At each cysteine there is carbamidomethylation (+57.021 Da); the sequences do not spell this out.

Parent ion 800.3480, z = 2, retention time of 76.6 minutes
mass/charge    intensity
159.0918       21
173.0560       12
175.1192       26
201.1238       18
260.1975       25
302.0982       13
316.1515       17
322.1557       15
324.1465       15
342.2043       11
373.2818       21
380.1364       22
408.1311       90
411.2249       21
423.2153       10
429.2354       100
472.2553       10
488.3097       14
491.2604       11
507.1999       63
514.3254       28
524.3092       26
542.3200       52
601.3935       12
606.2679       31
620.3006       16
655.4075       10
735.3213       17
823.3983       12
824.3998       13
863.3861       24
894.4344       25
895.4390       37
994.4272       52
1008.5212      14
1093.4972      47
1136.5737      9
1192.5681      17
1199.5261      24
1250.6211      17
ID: GDEVGCNCLSGYLR
ID confidence: 0.90
Alternatives: nothing close
Chemical formula: C64H102N20O24S2; Monoisotopic mass: 1598.6817 Da; Precursor error: -0.2 ppm; Share of listed intensity explained: 8%; Backbone bonds with an ion: 4 of 13
Explained peaks: 173.0560 (b2); 175.1192 (y1); 302.0982 (b3); 491.2604 (y4-NH3); 1199.5261 (y10)

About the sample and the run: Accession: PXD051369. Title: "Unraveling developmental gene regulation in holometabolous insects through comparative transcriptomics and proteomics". Sample source (organism): Bombyx mori. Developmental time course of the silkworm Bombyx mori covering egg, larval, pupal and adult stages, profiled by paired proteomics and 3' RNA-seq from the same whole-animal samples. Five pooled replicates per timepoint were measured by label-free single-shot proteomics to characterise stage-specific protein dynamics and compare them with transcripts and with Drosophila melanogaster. The digest was prepared with trypsin. Run on Orbitrap Exploris 480, fragmented with HCD.